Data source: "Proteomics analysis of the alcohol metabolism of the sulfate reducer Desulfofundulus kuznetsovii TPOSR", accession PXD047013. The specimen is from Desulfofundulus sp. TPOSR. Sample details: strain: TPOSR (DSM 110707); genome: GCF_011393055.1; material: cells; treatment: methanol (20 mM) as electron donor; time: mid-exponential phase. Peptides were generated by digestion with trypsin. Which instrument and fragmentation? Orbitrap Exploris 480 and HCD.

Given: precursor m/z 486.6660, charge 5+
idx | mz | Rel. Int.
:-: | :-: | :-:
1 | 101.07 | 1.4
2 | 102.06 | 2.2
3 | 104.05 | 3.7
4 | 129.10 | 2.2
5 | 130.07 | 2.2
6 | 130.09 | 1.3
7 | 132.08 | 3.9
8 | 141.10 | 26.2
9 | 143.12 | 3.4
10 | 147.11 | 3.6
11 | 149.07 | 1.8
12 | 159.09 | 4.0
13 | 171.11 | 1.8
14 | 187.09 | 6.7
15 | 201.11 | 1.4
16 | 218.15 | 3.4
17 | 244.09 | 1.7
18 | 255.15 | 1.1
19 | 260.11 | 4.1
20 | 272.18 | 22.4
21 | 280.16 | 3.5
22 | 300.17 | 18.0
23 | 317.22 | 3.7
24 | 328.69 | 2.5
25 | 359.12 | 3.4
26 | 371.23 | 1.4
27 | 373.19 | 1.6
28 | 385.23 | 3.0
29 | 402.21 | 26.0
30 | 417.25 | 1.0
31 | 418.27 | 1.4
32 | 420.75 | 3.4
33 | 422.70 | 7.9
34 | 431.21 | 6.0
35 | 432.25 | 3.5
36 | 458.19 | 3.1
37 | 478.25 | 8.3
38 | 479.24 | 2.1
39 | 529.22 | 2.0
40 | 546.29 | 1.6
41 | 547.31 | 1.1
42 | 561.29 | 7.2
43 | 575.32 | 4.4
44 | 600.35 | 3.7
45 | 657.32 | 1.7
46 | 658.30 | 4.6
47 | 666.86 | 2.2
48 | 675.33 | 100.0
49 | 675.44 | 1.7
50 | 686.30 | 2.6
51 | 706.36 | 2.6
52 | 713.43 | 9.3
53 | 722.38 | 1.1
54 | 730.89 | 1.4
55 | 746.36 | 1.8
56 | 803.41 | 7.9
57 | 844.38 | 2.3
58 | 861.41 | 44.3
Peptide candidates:
  HRPAPPLAEQSTRAEQLETGLK (confidence 90%)
Chemical formula: C104H173N33O34 | Precursor mass error: +4.7 ppm | Matched intensity: 8% | Cleavage: one end was not made by the enzyme
Explained peaks: immonium Q at 101.07, immonium E at 102.06, y1-H2O at 129.10, y1-NH3 at 130.09, y1 at 147.11, b5²⁺ at 280.16, y3 at 317.22, b6²⁺ at 328.69, b7²⁺ at 385.23, y4 at 418.27, b8²⁺ at 420.75, y5 at 547.31, y12²⁺ at 666.86, y13-NH3²⁺ at 722.38, y13²⁺ at 730.89